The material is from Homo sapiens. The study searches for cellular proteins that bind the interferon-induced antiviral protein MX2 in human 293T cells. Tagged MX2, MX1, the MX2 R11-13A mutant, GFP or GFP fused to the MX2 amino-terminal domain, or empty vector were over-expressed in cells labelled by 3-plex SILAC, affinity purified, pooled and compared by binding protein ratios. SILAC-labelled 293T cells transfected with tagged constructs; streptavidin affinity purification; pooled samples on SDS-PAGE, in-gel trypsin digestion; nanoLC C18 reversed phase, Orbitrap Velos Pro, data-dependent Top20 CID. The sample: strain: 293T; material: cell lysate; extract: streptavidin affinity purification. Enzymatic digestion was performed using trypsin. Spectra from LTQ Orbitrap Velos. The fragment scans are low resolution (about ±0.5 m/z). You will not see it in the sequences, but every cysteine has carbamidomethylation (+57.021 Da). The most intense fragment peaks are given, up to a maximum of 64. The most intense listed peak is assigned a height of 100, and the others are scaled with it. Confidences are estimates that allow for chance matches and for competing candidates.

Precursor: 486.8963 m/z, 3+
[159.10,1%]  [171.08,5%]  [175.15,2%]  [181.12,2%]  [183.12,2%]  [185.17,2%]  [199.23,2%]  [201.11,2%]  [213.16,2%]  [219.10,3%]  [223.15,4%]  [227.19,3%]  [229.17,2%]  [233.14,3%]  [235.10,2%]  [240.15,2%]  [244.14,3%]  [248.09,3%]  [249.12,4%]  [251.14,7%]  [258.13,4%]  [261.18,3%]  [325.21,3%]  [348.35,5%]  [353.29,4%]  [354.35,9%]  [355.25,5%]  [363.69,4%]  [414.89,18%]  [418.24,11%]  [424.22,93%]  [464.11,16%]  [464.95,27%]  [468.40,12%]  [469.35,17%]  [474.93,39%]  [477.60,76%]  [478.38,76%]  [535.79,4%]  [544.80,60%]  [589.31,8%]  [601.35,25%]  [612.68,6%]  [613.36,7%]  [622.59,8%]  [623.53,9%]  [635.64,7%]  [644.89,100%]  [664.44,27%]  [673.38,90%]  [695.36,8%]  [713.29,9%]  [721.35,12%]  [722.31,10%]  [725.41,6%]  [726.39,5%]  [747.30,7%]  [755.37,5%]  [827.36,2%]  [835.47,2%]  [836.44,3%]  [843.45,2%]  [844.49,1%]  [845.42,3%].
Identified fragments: y1 at 181.12, y5 at 589.31, y9++ at 544.80, y10++ at 601.35, y11++ at 644.89, y12++ at 673.38, b2 at 171.08, b3 at 258.13, y12-H2O++ at 664.44, b4-H2O at 353.29
Top candidate: LGSLDCSHSFSSR[+6.0201] [99%]
Modified residues: a heavy SILAC label on R13; Precursor mass error: +0.4 ppm; Intensity explained: 36%; Cleavages seen: 6 of 12; Protein match: Trinucleotide repeat-containing gene 6A protein (TNRC6A, Q8NDV7); Residues: 1882-1894; Species: Homo sapiens; Stretches of unproven order: D5-H8, S9-S12